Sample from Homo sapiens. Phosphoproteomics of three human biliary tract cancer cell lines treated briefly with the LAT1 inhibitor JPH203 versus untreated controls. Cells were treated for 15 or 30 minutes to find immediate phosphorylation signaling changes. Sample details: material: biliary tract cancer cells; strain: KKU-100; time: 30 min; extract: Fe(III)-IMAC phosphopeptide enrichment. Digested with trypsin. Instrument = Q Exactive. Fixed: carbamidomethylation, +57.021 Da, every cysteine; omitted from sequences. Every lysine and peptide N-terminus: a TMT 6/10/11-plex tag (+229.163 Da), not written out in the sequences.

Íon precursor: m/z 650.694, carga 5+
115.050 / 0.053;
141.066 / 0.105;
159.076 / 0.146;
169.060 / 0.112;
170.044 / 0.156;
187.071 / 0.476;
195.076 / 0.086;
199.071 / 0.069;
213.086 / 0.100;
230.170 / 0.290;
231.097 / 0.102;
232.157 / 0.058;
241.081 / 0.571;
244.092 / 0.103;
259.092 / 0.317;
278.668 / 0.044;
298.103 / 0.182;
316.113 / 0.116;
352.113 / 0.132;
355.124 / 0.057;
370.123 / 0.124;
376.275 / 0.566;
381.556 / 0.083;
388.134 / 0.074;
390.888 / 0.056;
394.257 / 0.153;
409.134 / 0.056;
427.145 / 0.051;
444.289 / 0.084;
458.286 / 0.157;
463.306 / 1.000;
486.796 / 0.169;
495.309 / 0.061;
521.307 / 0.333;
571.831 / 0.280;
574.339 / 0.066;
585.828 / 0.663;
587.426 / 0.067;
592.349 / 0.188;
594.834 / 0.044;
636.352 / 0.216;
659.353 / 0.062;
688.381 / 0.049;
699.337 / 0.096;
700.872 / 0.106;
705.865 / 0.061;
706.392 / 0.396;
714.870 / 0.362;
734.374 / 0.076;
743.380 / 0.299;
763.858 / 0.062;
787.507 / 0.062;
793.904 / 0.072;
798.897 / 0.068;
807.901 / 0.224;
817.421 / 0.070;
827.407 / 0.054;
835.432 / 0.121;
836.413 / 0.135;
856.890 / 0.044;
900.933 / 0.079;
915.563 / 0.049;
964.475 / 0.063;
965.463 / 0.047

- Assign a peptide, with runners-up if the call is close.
  KAEQGS[Phospho]EEEGEGEEEEEEGGESK (near certain, 99%)

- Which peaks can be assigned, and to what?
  {"GG internal": 115.050, "EG-CO internal": 159.076, "EG-H2O internal": 169.060, "EG internal": 187.071, "whole tag": 230.170, "EE-CO internal": 231.097, "y(2)^2": 232.157, "EE-H2O internal": 241.081, "GEG internal": 244.092, "EE internal": 259.092, "EEG-H2O internal": 298.103, "EEG internal": 316.113, "EEE-H2O internal": 370.123, "y(1)": 376.275, "EEE internal": 388.134, "b(3)^2": 394.257, "b(4)^2": 458.286, "y(2)": 463.306, "b(5)^2": 486.796, "b(6)-H3PO4^2": 521.307, "y(3)-H2O": 574.339, "b(7)-H3PO4^2": 585.828, "b(1)": 587.426, "y(3)": 592.349, "y(5)-H2O": 688.381, "b(8)^2": 699.337, "y(5)": 706.392, "b(9)-H3PO4^2": 714.870, "b(10)-H3PO4^2": 743.380, "b(9)^2": 763.858, "b(3)": 787.507, "b(11)-H3PO4^2": 807.901, "y(6)-H2O": 817.421, "y(6)": 835.432, "b(12)-H3PO4^2": 836.413, "b(11)^2": 856.890, "b(13)-H3PO4^2": 900.933, "b(4)": 915.563, "y(7)": 964.475, "b(14)-H3PO4^2": 965.463}

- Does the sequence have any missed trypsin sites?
  1 found, after K1.